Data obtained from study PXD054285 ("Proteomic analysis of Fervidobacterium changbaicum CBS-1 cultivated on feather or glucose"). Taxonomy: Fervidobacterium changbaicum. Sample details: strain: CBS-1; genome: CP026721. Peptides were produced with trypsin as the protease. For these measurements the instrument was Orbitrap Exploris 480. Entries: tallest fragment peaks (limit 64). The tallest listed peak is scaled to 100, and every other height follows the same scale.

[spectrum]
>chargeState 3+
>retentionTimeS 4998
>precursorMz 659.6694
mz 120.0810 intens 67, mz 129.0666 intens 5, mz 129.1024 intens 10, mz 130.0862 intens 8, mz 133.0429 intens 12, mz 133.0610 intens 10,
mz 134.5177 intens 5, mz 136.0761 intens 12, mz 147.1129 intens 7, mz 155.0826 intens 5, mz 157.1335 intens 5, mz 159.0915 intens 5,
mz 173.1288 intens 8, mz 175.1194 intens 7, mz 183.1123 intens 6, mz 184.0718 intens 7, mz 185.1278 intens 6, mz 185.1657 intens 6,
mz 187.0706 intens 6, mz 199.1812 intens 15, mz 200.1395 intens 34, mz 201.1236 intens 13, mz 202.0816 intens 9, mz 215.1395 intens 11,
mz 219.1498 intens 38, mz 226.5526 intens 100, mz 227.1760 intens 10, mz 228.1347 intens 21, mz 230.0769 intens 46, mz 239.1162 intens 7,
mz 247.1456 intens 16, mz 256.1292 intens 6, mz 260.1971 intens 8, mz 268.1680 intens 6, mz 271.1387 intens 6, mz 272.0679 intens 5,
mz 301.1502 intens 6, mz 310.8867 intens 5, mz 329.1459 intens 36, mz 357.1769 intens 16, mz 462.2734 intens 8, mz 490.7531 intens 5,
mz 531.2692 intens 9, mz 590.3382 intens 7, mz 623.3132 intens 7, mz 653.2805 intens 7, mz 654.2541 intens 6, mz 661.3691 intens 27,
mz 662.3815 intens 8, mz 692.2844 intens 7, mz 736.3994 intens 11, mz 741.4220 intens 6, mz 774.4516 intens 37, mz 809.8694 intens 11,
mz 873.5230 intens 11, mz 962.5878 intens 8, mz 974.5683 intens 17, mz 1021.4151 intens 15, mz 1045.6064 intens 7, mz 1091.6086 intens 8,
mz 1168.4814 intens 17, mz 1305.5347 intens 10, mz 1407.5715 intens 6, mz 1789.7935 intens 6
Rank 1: NDVAGDGTTTATVLAQAMIK
Confidence: very strong
Chemical formula: C82H141N23O31S; Precursor error: -1.1 ppm; Share of listed intensity explained: 31%; Cleavages seen: 11 of 19; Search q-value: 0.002; Protein match: Chaperonin GroEL (groL, A0ABX5QTC8); Organism: Fervidobacterium changbaicum; Precursor neutral mass: 1975.986 Da; Peptide ends: one end was not made by the enzyme; Order not shown by the fragments: N1-D2, A4-T10, A17-M18
Peak labels: y1-H2O = 129.1024; y1-NH3 = 130.0862; y1 = 147.1129; a2 = 202.0816; int(VAG) = 228.1347; b2 = 230.0769; y2 = 260.1971; int(AQA) = 271.1387; a3 = 301.1502; b3 = 329.1459; y4 = 462.2734; y5 = 590.3382; y6 = 661.3691; y7 = 774.4516; y8 = 873.5230; y9 = 974.5683; y10 = 1045.6064